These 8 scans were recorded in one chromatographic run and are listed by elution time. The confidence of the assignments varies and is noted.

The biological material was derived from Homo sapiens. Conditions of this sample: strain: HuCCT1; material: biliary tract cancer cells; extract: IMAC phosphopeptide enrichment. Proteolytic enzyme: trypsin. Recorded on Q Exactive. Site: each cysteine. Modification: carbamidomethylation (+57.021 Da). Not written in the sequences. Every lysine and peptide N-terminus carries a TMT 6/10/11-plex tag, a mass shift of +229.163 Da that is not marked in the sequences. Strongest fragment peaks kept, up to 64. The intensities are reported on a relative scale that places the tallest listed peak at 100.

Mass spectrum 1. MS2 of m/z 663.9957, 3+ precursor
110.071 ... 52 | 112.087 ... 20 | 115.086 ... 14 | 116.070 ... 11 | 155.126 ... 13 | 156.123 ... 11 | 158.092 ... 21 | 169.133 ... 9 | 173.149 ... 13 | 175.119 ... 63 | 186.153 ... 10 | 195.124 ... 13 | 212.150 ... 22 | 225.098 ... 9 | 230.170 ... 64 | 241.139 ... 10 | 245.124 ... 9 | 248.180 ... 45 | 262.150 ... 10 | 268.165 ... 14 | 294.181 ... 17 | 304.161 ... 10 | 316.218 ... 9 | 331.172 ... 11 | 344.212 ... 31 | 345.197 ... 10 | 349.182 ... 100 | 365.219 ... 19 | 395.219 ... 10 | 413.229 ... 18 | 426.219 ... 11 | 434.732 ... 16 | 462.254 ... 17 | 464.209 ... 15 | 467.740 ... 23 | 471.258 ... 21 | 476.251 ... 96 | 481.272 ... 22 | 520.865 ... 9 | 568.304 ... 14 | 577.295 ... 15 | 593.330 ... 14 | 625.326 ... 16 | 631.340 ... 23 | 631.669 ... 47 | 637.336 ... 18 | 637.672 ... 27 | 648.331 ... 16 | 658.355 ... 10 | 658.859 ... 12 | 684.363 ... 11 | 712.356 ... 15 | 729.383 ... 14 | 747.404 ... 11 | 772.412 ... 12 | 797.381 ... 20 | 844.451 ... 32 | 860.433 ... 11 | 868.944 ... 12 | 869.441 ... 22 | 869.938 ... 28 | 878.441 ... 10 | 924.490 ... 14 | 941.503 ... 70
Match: NHSGSRT[Phospho]PPVALNSSR at M+1
Probability: 0.90
Share of listed intensity explained: 53%
Bonds covered: 9 of 15
Observed mass: 1988.965 Da (M+1 peak)
Order not shown by the fragments: T7-N13
Peaks accounted for: immonium H (110.071), immonium R-NH3 (112.087), y1-NH3 (158.092), y1 (175.119), int HS (225.098), cleaved tag (230.170), b2 2+ (241.139), y2-NH3 (245.124), y2 (262.150), int PVA (268.165), int PPV (294.181), b4-H2O 2+ (304.161), a1 (316.218), y3-H2O (331.172), b1 (344.212), y3 (349.182), int PPVA (365.219), y8-H2O 2+ (413.229), b6-NH3 2+ (426.219), b6 2+ (434.732), y9-NH3 2+ (462.254), b7-H3PO4 2+ (476.251), b2 (481.272), b3 (568.304), b4 (625.326), b11-H3PO4 2+ (658.355), b11-H3PO4 2+ isotope (658.859), a5 (684.363), b5 (712.356), y7-NH3 (729.383)

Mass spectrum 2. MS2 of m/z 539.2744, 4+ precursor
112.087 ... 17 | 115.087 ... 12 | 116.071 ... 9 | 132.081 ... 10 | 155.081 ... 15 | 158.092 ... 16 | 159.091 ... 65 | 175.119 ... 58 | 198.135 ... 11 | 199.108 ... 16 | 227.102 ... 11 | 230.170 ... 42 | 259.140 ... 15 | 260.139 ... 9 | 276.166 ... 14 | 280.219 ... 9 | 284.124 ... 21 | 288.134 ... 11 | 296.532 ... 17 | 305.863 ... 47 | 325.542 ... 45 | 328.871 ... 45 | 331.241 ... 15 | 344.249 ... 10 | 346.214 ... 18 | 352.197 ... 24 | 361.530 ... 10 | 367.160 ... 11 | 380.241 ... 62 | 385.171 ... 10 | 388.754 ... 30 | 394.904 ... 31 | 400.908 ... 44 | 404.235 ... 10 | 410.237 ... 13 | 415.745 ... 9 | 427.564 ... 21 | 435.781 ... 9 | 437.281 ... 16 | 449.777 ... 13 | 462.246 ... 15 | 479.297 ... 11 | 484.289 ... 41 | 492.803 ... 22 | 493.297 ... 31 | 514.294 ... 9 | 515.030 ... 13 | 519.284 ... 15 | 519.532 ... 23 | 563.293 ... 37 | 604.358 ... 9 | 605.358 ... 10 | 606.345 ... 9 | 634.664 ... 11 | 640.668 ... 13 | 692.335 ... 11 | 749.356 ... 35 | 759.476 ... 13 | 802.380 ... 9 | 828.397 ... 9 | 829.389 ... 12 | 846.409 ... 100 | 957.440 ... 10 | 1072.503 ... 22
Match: KGDRS[Phospho]PEPGQTWTR at M+1
Probability: 0.50
Observed mass: 2153.068 Da (M+1 peak)
Peaks accounted for: immonium R-NH3 (112.087), y1-NH3 (158.092), immonium W (159.091), y1 (175.119), cleaved tag (230.170), y2-NH3 (259.140), y2 (276.166), int EPG (284.124), b4 3+ (305.863), b5 3+ (361.530), b3 2+ (380.241), b4-NH3 2+ (449.777), y3 (462.246), b5-H3PO4 2+ (492.803), y4 (563.293), b3 (759.476), y7-NH3 (828.397), y8-NH3 (957.440)

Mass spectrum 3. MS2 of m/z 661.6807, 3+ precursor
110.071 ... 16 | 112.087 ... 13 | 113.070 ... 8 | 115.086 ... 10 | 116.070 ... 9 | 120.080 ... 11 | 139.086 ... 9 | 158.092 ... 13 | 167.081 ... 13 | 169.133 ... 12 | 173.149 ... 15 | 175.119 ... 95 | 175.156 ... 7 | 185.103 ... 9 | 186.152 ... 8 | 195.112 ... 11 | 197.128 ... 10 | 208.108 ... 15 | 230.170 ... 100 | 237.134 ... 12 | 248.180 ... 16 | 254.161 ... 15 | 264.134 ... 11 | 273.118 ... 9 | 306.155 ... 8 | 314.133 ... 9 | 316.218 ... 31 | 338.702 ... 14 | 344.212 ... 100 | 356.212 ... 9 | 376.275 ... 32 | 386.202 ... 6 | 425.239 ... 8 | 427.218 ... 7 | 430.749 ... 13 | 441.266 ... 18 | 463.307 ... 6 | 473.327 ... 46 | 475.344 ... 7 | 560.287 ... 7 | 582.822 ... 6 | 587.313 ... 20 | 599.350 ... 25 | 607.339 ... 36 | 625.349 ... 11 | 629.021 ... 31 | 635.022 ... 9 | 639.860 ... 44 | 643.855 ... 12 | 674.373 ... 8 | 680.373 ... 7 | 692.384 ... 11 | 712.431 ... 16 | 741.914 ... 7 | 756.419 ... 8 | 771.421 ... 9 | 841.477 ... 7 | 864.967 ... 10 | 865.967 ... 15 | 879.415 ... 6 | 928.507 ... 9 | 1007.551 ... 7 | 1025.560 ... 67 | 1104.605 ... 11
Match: NPPSPRPS[Phospho]Q[Deamidated]LPVLDR
Probability: 0.85
Share of listed intensity explained: 56%
Bonds covered: 7 of 14
Observed mass: 1982.020 Da
Order not shown by the fragments: P3-S4, P5-S8, P11-D14
Peaks accounted for: immonium R-NH3 (112.087), y1-NH3 (158.092), int PV-CO (169.133), y1 (175.119), int PP (195.112), int PV (197.128), cleaved tag (230.170), int PR (254.161), y2-NH3 (273.118), a1 (316.218), b1 (344.212), y3-NH3 (386.202), int PVLD (425.239), b6-H2O 2+ (430.749), b2 (441.266), b9-H3PO4 2+ (587.313), y5 (599.350), b4-H2O (607.339), b4 (625.349), prec-H3PO4 3+ (629.021), b10-H3PO4 2+ (643.855), y12-H3PO4 2+ (674.373), b11-H3PO4 2+ (692.384), y6 (712.431), b12-H3PO4 2+ (741.914), y14-H3PO4 2+ (771.421), y7 (841.477), y9-H3PO4 (1007.551)

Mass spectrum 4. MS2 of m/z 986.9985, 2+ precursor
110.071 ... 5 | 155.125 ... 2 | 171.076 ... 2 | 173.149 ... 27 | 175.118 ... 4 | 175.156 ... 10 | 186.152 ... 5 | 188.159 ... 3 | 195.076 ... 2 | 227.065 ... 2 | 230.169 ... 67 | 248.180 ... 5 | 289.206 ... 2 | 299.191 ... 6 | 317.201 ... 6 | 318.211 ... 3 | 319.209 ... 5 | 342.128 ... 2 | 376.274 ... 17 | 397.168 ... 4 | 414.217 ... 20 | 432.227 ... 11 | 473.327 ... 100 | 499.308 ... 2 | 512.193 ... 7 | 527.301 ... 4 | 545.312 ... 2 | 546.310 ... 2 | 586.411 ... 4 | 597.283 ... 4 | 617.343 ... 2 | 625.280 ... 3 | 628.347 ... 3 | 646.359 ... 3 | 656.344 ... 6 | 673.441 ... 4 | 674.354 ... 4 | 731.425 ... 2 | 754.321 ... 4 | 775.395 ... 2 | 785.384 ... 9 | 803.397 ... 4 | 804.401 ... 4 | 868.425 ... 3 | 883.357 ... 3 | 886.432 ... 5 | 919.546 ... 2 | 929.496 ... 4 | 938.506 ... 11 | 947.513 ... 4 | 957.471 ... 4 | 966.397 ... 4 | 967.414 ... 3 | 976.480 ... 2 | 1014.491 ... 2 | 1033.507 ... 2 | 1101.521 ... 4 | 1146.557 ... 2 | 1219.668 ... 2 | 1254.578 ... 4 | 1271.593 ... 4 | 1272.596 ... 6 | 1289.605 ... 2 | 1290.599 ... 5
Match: S[Phospho]DLEETAGSTSIPK
Probability: 0.99
Share of listed intensity explained: 59%
Bonds covered: 9 of 13
Observed mass: 1971.982 Da
Order not shown by the fragments: T6-T10
Peaks accounted for: cleaved tag (230.169), y1 (376.274), b1 (397.168), b2-H3PO4 (414.217), y2 (473.327), b2 (512.193), b3-H3PO4 (527.301), y3 (586.411), a3 (597.283), b3 (625.280), b4-H3PO4 (656.344), y4 (673.441), b4 (754.321), b5-H3PO4 (785.384), b5 (883.357), b6-H3PO4 (886.432), b7-H3PO4 (957.471), b6-H2O (966.397), b8-H3PO4 (1014.491), b9-H3PO4 (1101.521), y10 (1219.668), b11-H3PO4 (1289.605)

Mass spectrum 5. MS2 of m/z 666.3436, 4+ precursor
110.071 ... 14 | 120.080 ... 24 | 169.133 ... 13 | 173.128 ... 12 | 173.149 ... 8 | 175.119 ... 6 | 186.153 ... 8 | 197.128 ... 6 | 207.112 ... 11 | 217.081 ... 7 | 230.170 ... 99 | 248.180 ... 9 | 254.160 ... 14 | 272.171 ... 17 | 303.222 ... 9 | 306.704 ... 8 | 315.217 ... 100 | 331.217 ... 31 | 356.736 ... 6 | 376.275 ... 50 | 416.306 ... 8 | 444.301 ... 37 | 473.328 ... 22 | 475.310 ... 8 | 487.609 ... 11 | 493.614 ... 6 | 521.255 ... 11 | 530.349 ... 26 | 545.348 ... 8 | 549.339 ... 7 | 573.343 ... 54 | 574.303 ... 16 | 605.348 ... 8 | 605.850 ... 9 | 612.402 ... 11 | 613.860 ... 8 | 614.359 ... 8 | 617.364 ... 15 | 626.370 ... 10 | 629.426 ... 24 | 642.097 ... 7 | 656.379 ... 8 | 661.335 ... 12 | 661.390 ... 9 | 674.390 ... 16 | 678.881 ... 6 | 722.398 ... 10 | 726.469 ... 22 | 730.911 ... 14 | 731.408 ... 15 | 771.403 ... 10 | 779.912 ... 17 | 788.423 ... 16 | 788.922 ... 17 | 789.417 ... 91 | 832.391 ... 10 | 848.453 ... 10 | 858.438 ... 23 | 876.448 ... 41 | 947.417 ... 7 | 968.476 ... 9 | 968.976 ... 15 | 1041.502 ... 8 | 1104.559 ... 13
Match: TLQTDSIDSFETQRT[Phospho]PRK at M+1
Probability: 0.35
Runners-up: TLQ[Deamidated]TDS[Phospho]IDSFETQRTPRK 0.25
Observed mass: 2661.345 Da (M+1 peak)
Peaks accounted for for the leading candidate: immonium F (120.080), cleaved tag (230.170), a1 (303.222), y3-NH3 2+ (306.704), y3 2+ (315.217), b1 (331.217), y4-H3PO4 2+ (356.736), y1 (376.275), a2 (416.306), b2 (444.301), y7-H3PO4 2+ (549.339), y3-NH3 (612.402), y8-H3PO4 2+ (613.860), y8-H3PO4 2+ isotope (614.359), y3 (629.426), b4-NH3 (656.379), y10-H3PO4 2+ (730.911), y10-H3PO4 2+ isotope (731.408), b5-NH3 (771.403), b6-NH3 (858.438)

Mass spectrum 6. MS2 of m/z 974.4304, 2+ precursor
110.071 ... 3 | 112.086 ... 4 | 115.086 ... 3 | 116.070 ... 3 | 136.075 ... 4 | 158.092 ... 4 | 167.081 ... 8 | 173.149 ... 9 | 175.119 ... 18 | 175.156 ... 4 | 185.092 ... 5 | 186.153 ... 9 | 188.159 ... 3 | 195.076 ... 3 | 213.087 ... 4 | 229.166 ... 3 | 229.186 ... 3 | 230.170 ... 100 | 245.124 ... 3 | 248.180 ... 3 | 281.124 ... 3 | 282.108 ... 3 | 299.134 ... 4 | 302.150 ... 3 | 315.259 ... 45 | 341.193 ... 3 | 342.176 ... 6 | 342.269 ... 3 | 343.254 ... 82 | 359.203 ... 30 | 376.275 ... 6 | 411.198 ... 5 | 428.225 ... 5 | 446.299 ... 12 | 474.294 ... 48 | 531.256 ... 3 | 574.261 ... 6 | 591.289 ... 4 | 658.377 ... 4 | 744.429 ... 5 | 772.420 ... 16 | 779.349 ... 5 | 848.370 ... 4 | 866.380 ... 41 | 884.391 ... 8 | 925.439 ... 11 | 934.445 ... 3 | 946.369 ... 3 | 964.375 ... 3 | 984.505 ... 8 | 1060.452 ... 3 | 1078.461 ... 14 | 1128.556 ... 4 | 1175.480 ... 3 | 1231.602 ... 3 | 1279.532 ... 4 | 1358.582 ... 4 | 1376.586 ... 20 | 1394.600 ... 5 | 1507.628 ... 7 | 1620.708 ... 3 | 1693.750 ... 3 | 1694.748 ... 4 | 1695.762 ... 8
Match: LMPSNPDSGMYS[Phospho]PSR
Probability: 0.99
Share of listed intensity explained: 80%
Bonds covered: 8 of 14
Observed mass: 1946.846 Da
Order not shown by the fragments: P3-S4, P6-D7, S8-G9, M10-S12, P13-S14
Peaks accounted for: immonium R-NH3 (112.086), immonium Y (136.075), y1-NH3 (158.092), int PS-H2O (167.081), y1 (175.119), int PS (185.092), int PD (213.087), cleaved tag (230.170), y2-NH3 (245.124), int PSN-H2O (281.124), int PSN (299.134), a1 (315.259), y3-H2O (341.193), y3-NH3 (342.176), b1 (343.254), y3 (359.203), y4-H3PO4 (428.225), a2 (446.299), b2 (474.294), y5-H3PO4 (591.289), b4 (658.377), a5 (744.429), b5 (772.420), y7-H3PO4 (779.349), y8-H3PO4 (866.380), prec-H3PO4 2+ (925.439), b7 (984.505), y10-H3PO4 (1078.461), b9 (1128.556), y12-H3PO4 (1279.532), y13-H3PO4 (1376.586), y14-H3PO4 (1507.628)

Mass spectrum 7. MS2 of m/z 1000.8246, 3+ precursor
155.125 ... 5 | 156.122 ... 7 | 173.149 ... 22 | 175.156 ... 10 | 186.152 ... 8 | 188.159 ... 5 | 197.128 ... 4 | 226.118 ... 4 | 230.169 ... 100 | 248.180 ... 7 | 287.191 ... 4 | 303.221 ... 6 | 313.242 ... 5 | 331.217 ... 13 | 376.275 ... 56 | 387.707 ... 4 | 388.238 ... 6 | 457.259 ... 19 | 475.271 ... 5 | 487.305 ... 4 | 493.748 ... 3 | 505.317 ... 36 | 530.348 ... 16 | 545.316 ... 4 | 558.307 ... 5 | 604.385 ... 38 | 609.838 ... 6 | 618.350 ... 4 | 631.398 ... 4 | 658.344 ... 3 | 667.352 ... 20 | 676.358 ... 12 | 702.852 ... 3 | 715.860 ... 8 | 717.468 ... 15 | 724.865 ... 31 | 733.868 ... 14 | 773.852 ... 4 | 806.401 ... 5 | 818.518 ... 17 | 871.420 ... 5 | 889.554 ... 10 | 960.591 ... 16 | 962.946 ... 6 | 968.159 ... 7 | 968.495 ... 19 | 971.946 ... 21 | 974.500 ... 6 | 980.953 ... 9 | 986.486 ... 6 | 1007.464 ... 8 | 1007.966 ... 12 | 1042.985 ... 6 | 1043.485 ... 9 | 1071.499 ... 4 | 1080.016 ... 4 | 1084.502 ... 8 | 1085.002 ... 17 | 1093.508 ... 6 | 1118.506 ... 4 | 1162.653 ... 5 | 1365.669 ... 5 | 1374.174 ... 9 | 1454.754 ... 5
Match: TGST[Phospho]SSKEDDYESDAATIVQK at M+1
Probability: 0.35
Runners-up: TGSTS[Phospho]SKEDDYESDAATIVQK at M+1 0.25; TGSTSS[Phospho]KEDDYESDAATIVQK at M+1 0.10; TGS[Phospho]TSSKEDDYESDAATIVQK at M+1 0.10
Same sequence; the site is what is uncertain.
Observed mass: 2999.452 Da (M+1 peak)
Peaks accounted for for the leading candidate: cleaved tag (230.169), a1 (303.221), b1 (331.217), y1 (376.275), b2 (388.238), b3-H2O (457.259), b3 (475.271), y2-NH3 (487.305), b7-H3PO4 2+ (545.316), b4-H3PO4 (558.307), b8-H3PO4 2+ (609.838), b9-H3PO4 2+ (667.352), b10-H3PO4 2+ (724.865), b10 2+ (773.852), b11-H3PO4 2+ (806.401), y19 3+ (871.420), b14-H3PO4 2+ (971.946), b15-H3PO4 2+ (1007.464), b15-H3PO4 2+ isotope (1007.966), b16-H3PO4 2+ (1042.985), b16-H3PO4 2+ isotope (1043.485), b17-H3PO4 2+ (1093.508)

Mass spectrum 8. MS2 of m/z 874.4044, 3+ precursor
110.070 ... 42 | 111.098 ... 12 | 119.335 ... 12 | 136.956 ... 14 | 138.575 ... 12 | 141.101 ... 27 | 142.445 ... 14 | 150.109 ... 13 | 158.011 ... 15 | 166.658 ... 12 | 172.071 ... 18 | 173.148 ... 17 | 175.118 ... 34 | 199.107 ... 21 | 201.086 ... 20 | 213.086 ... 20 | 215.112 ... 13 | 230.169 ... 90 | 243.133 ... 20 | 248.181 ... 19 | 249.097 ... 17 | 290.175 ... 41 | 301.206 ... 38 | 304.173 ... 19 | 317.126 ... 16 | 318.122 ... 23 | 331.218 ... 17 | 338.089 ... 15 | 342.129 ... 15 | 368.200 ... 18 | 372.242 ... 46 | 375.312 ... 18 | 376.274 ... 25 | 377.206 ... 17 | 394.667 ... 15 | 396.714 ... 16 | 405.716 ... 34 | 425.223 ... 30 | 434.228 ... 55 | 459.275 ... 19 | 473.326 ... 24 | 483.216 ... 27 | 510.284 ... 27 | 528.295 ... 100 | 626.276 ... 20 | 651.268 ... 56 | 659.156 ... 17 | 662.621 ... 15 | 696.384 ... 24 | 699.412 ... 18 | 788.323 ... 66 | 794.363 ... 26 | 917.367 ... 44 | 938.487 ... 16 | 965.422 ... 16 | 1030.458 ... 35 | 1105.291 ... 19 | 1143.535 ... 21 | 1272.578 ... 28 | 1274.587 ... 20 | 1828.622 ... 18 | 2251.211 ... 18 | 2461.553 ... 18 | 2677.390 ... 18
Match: AASS[Phospho]PAGGGAEALELLEHCGVCR
Probability: 0.99
Share of listed intensity explained: 51%
Bonds covered: 13 of 22
Observed mass: 2620.191 Da
Order not shown by the fragments: P5-A6, A10-L13, C19-C22
Peaks accounted for: immonium H (110.070), int GGG (172.071), y1 (175.118), int AE (201.086), cleaved tag (230.169), int LE (243.133), b1 (301.206), int CGV (317.126), y2-NH3 (318.122), b2 (372.242), y6 2+ (394.667), b3 (459.275), b4-H3PO4 (528.295), b4 (626.276), y5 (651.268), b6-H3PO4 (696.384), y6 (788.323), b6 (794.363), y7 (917.367), b10-H3PO4 (938.487), b9 (965.422), y8 (1030.458), y9 (1143.535), y10 (1272.578)